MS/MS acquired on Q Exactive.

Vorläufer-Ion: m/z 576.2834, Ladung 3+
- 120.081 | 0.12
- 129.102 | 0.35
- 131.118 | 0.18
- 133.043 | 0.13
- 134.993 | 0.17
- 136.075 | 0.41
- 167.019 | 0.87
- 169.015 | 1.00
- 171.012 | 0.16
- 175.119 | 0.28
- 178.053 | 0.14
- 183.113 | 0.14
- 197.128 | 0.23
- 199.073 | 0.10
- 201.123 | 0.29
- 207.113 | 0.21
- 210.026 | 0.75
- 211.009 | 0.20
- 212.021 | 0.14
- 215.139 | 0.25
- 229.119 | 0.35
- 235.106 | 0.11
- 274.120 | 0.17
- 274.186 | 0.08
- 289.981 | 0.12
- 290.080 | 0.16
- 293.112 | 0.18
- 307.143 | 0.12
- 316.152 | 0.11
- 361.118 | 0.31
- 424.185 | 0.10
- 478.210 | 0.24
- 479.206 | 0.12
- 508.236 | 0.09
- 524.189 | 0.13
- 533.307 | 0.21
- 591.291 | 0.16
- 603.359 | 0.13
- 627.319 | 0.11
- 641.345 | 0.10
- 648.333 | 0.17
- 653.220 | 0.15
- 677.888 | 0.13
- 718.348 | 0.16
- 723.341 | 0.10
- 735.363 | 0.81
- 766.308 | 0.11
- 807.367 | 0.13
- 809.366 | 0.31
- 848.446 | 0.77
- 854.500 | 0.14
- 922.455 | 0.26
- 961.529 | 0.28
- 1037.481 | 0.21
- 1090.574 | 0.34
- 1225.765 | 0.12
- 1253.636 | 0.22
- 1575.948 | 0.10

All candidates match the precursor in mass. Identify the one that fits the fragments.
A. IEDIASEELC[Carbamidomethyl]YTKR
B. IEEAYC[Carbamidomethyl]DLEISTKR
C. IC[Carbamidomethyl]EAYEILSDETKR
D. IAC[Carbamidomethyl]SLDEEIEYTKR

Answer: C
b and y ions matched to peaks: 2 for A, 4 for B, 12 for C and 3 for D.

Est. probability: 0.99
Assignments:
133.043	imm. C(cam)
136.075	imm. Y
175.119	y1
274.120	b2
316.152	y5-NH3^2
361.118	C[Carbamidomethyl]EA internal
533.307	y4
627.319	y10^2
648.333	y5
735.363	y6
766.308	b6
807.367	y13^2
848.446	y7
961.529	y8
1090.574	y9
1253.636	y10